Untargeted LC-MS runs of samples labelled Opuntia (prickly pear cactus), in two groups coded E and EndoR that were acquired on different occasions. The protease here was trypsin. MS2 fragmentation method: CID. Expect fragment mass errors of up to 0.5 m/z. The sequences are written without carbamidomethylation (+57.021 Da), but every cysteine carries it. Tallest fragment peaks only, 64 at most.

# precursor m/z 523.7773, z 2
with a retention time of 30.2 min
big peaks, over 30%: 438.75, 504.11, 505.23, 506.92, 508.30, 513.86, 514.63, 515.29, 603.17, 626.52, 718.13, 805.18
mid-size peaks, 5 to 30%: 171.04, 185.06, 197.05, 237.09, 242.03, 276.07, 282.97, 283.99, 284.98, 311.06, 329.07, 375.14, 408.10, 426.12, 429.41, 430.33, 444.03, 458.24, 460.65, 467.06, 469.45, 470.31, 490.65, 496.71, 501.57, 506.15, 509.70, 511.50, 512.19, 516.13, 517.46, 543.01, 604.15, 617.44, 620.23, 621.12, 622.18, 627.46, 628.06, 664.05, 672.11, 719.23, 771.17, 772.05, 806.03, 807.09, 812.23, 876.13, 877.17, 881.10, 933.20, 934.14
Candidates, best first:
#1 LGASDVEVTR, probability 99%
Chemical formula: C43H75N13O17
Calculated mass: 1045.5404 Da
Intensity explained: 50%
Bond coverage: 8 of 9
Observed mass: 1045.540 Da
Stretches of unproven order: T9-R10
Peaks accounted for: 171.04 [b2], 242.03 [b3], 276.07 [y2], 311.06 [b4-H2O], 329.07 [b4], 375.14 [y3], 426.12 [b5-H2O], 438.75 [y8²⁺], 444.03 [b5], 467.06 [y9²⁺], 504.11 [y4], 514.63 [prec-H2O²⁺], 543.01 [b6], 603.17 [y5], 604.15 [y5+i], 672.11 [b7], 718.13 [y6], 719.23 [y6+i], 771.17 [b8], 772.05 [b8+i], 805.18 [y7], 806.03 [y7+i], 876.13 [y8], 933.20 [y9], 934.14 [y9+i]